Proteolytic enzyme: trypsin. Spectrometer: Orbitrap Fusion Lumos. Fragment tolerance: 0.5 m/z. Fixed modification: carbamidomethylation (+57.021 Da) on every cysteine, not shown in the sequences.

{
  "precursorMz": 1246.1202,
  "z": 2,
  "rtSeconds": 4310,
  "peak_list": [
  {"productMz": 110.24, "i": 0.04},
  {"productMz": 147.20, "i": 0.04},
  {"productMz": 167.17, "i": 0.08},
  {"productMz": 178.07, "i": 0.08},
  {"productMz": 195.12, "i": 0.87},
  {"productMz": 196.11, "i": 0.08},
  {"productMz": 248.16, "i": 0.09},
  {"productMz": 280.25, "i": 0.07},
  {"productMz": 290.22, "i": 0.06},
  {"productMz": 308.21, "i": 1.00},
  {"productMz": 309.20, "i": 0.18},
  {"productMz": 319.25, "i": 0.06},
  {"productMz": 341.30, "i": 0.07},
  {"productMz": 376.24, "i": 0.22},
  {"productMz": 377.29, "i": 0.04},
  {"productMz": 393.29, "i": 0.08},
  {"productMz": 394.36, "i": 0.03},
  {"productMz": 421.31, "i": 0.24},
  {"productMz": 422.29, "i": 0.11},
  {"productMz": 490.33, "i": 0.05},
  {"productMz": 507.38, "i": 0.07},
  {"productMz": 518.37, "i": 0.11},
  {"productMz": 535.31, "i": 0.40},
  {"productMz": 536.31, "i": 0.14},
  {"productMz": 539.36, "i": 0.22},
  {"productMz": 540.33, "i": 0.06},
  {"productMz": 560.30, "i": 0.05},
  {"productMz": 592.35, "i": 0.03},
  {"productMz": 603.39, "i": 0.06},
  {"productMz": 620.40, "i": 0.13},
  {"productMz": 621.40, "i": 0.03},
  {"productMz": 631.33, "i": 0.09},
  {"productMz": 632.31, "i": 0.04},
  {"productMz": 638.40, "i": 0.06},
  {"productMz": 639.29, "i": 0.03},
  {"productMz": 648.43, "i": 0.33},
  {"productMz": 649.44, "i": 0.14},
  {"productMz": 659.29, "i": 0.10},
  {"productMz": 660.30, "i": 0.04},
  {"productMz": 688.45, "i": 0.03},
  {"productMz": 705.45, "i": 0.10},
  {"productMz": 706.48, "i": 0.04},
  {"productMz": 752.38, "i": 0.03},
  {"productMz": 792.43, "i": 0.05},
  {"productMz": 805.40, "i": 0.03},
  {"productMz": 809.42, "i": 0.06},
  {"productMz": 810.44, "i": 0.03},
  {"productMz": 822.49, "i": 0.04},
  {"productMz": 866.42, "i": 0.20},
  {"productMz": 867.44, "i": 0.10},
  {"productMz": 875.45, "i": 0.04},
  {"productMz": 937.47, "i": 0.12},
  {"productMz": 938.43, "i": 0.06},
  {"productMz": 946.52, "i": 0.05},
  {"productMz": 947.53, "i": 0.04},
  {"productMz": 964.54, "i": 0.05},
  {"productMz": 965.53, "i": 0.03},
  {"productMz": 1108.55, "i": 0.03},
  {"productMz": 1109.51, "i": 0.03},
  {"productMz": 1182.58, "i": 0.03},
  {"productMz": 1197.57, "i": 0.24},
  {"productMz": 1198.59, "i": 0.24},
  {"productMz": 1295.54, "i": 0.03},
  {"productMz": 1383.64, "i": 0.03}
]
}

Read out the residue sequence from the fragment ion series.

Charge 2+ and m/z 1246.1202 put the neutral mass of the precursor at 2490.226 Da.

The y ions, taken from the C-terminus, build up from water plus a proton (19.018):
y1 147.20: +128.18 = K/Q
y2 248.16: +100.96 = T
y3 319.25: +71.09 = A
y4 376.24: +56.99 = G
y5 539.36: +163.12 = Y
y6 638.40: +99.04 = V
y7 752.38: +113.98 = N
y8 809.42: +57.04 = G
y9 866.42: +57.00 = G
y10 937.47: +71.05 = A
y12 1197.57: +260.10 = a gap that fits E + M, or F + L/I, or L/I + M(+15.99), or P + Y (order open)
y13 1383.64: +186.07 = W
The last y ion falls 1107.59 short of MH+, which corresponds to an unresolved gap

Starting from a proton (1.007), the b series reads from the N-terminus:
b2 195.12: +194.11 = a gap that fits G + H, or P + P (order open)
b3 308.21: +113.09 = L/I
b4 421.31: +113.10 = L/I
b5 535.31: +114.00 = N
b6 648.43: +113.12 = L/I
b7 705.45: +57.02 = G
b ion 964.54: +259.09 = a gap that fits C(+57.02) + V, or K/Q + M (order open)
b ion 1108.55: +144.01 = a gap that fits G + S (order open)

The steps fix <gap 194.11>LLNLG<gap 259.09><gap 144.01>W<gap 260.10>AGGNVYGAT(K/Q), where a mass stands for residues that they leave open. Any L could be I.

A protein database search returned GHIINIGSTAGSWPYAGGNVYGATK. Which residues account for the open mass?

GH weighs 194.080, for the gap of 194.11.
STA weighs 259.117, for the gap of 259.09.
GS weighs 144.053, for the gap of 144.01.
PY weighs 260.116, for the gap of 260.10.
Its calculated mass is 2490.229 Da, and the precursor gives 2490.226.

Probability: 0.99
Peak assignments: b3 308.21, b2 195.12, b5 535.31, b6 648.43, b4 421.31, y12 1197.57, y4 376.24, y5 539.36, y9 866.42, b6 M+1 649.44, b5 M+1 536.31, a6 or y6-H2O 620.40, y10 937.47, b5-NH3 518.37, y9 M+1 867.44, b7 705.45, y2 248.16, b6-NH3 631.33, a4 393.29, a2 167.17, b2-NH3 178.07, a5 507.38, a3 280.25, y5 M+1 540.33, y8 809.42, y10 M+1 938.43, y3 319.25, b3-H2O 290.22, y6 638.40, b10 964.54, b10-H2O 946.52, b7 M+1 706.48, b9-H2O 875.45, y1 147.20, y4 M+1 377.29, immonium H 110.24, b6-NH3 M+1 632.31, y7 752.38, b7-NH3 688.45, y13 1383.64, y8 M+1 810.44, b12 1108.55, b10 M+1 965.53